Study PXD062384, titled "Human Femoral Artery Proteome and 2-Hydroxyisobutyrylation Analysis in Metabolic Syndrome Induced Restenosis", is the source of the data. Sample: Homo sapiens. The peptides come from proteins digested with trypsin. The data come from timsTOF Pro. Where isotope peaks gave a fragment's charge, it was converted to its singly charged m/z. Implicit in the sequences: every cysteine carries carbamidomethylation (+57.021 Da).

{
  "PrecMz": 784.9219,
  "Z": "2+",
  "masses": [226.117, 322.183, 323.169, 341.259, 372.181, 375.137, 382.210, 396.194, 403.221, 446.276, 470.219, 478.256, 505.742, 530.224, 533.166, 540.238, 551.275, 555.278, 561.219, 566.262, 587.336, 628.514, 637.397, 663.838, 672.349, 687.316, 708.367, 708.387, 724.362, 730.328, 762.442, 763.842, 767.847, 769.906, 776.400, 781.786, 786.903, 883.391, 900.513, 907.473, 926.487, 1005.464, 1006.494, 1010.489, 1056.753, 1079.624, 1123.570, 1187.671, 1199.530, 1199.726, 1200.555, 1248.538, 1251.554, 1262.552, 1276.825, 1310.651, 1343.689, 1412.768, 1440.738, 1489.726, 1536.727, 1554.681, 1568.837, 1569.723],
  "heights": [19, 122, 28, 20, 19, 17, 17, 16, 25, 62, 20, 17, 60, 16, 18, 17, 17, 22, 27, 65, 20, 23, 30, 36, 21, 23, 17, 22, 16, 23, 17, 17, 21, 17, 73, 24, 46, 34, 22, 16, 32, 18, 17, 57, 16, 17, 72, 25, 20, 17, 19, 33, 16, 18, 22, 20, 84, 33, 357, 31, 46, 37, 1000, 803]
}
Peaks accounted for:
b7-NH3++: 382.210
y3: 446.276
b9++: 505.742
int. DDIW: 530.224
y9-NH3++: 551.275
int. PQLSE: 555.278
y11-NH3++: 663.838
y11++: 672.349
precursor-NH3++: 776.400
b9: 1010.489
b10: 1123.570
y11: 1343.689
y12: 1440.738
precursor: 1568.837
Proposed peptide: KPPQLSEDDIWLK
Confidence: strong
Formula: C72H113N17O22
Residues whose order the peaks leave open: P3-D9, W11-K13